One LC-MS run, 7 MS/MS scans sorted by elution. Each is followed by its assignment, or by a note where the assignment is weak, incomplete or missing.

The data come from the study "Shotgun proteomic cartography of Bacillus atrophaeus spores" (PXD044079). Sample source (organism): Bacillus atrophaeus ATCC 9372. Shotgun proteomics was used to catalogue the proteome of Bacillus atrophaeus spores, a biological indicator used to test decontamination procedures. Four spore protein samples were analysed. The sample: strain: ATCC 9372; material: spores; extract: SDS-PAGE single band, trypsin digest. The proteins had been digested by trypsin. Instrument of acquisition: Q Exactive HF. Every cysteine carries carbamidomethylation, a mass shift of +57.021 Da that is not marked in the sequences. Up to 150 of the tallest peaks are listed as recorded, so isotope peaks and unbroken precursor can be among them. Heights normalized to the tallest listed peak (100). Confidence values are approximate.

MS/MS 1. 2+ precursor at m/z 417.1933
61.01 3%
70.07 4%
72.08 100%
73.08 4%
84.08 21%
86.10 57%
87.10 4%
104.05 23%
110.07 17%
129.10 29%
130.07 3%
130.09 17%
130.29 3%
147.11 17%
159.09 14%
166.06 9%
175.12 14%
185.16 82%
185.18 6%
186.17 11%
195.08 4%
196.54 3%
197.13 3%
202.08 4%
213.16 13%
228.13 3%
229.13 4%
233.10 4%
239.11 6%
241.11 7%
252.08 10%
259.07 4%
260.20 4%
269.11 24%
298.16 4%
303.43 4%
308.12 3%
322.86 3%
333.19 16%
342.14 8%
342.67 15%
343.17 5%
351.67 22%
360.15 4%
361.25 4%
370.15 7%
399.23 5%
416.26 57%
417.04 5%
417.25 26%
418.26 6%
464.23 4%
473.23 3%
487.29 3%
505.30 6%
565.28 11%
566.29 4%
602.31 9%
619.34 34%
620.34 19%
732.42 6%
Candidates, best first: unassigned
Measured neutral mass: 832.372 Da

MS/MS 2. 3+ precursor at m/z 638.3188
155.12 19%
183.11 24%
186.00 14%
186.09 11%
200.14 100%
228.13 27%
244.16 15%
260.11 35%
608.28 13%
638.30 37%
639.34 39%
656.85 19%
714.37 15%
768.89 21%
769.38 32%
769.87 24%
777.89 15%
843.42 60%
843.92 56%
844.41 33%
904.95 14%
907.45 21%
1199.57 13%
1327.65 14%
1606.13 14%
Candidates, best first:
  NIMQVEYKDGTKEVMK [75%]
  something else [25%]
Measured neutral mass: 1911.935 Da
Marked peaks:
- a2, 200.14
- b2, 228.13
- int MQ, 260.11
- y13-H2O²⁺, 768.89
- y13-NH3²⁺, 769.38
- y13²⁺, 777.89
- y14²⁺, 843.42
- y14²⁺ 13C, 843.92
- y14²⁺ 13C2, 844.41
- y8, 907.45
- y11, 1327.65

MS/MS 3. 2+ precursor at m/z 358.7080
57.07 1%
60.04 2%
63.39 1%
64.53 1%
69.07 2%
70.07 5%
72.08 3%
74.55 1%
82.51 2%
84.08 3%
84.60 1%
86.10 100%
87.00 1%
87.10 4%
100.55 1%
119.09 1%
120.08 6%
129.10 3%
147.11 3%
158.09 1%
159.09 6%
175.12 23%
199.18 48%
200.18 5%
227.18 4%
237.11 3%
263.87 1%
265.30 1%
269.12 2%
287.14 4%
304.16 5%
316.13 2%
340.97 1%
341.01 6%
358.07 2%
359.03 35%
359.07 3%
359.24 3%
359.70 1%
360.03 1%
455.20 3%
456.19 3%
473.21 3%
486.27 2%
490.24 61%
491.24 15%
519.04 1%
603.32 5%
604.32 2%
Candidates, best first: no reliable match
Measured neutral mass: 715.401 Da

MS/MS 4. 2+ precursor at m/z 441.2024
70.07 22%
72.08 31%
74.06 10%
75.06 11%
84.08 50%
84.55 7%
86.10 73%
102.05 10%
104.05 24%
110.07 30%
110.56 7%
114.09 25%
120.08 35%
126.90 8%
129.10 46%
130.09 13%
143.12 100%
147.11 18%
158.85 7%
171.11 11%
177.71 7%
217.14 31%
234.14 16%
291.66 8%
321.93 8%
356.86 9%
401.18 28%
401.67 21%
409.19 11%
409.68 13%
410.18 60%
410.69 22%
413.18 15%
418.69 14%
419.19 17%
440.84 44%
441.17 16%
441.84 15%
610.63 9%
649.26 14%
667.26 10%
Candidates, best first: no peptide assigned
Measured neutral mass: 880.390 Da

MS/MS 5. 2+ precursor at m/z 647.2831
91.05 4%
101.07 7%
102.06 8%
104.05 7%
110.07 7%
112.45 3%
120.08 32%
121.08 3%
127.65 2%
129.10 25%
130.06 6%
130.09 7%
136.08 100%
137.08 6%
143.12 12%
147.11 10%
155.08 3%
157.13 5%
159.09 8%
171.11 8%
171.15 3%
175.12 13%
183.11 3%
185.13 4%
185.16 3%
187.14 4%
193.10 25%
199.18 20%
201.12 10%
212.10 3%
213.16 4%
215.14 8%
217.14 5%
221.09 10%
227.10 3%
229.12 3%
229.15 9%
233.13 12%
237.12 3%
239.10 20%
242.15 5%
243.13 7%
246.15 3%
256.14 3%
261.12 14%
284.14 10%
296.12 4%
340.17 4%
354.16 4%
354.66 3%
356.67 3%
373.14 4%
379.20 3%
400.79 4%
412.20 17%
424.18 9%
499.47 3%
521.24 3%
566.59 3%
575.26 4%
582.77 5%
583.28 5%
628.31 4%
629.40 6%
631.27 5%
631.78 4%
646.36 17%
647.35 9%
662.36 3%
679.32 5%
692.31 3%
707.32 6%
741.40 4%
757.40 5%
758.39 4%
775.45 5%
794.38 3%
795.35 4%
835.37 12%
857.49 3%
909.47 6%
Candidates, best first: no reliable match
Measured neutral mass: 1292.552 Da

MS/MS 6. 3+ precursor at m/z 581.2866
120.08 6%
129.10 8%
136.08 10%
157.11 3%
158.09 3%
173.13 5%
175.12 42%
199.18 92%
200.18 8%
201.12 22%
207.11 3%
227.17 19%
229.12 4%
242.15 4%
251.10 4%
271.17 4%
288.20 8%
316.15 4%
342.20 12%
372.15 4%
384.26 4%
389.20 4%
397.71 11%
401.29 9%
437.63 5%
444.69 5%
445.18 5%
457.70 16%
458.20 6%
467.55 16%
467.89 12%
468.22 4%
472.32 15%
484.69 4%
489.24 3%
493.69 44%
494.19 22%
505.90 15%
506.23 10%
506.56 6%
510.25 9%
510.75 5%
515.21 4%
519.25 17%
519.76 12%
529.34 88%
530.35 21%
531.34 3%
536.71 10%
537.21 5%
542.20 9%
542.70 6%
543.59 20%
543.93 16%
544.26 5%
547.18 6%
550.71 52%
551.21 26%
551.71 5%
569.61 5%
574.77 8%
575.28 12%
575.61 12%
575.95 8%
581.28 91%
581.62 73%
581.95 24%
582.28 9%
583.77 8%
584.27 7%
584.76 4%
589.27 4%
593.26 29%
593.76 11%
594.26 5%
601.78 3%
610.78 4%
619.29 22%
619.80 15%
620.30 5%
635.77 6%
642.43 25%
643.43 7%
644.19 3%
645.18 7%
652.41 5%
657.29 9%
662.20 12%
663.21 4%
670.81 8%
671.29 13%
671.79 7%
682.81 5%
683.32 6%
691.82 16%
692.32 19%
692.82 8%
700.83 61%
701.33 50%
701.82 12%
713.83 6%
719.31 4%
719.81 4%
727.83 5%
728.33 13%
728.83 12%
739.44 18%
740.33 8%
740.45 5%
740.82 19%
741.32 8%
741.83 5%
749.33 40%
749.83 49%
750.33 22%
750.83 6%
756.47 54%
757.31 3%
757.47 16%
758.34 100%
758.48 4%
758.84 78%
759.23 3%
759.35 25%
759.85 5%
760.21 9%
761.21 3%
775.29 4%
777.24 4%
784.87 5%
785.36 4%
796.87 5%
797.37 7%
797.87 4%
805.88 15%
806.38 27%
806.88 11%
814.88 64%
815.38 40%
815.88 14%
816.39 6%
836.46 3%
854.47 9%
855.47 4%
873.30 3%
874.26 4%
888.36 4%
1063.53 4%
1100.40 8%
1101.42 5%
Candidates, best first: no peptide assigned
Measured neutral mass: 1740.838 Da

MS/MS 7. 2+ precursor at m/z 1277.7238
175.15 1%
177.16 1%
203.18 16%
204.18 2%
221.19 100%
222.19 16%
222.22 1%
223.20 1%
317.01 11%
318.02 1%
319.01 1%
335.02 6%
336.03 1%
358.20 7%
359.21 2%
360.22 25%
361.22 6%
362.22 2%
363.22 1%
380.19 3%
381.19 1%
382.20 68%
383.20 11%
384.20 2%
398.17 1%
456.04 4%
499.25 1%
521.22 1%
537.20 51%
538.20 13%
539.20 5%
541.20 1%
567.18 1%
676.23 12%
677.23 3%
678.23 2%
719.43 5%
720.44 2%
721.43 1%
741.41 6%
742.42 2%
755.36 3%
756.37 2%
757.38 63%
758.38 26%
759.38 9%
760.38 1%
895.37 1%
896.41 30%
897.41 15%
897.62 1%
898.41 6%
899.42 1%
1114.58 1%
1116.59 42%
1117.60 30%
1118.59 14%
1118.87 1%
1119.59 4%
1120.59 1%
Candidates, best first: unidentified
Measured neutral mass: 2553.433 Da